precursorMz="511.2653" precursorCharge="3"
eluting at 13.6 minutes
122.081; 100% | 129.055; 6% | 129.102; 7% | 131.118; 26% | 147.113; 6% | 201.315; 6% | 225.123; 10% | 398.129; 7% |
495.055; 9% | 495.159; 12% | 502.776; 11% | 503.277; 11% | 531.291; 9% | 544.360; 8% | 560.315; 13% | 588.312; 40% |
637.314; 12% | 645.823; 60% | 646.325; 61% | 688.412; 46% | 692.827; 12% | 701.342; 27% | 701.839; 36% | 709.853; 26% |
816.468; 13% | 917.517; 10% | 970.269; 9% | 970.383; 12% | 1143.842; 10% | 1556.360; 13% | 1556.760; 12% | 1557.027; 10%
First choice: LQDNGSTQGSLRQK
Chance of being right: 99%
Mods: none; Chemical formula: C61H106N22O24; Mass error: -0.6 ppm; Intensity explained: 60%; Bonds covered: 10 of 13; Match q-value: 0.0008; Source protein: Uncharacterized protein (SS50377_13504, V6LP88); Location: 335-348; Species: Spironucleus salmonicida; Order not shown by the fragments: G9-S10, L11-Q13
Matched peaks: y12++ isotope at 646.325, y12++ at 645.823, y6+ at 688.412, y11++ at 588.312, y13-NH3++ isotope at 701.839, y13-NH3++ at 701.342, y13++ at 709.853, y7+ at 816.468, y12-NH3++ at 637.314, y9++ isotope at 503.277, y9++ at 502.776, y8+ at 917.517, b2-NH3+ at 225.123, y10++ at 531.291, y4+ at 544.360, y1-H2O+ at 129.102, y1+ at 147.113

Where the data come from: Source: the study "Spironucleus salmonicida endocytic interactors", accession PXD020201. Source organism: Spironucleus salmonicida. Sample details: extract: native anti-HA co-immunoprecipitation eluate. The digesting enzyme was trypsin. The measurements were made on Orbitrap Fusion Lumos.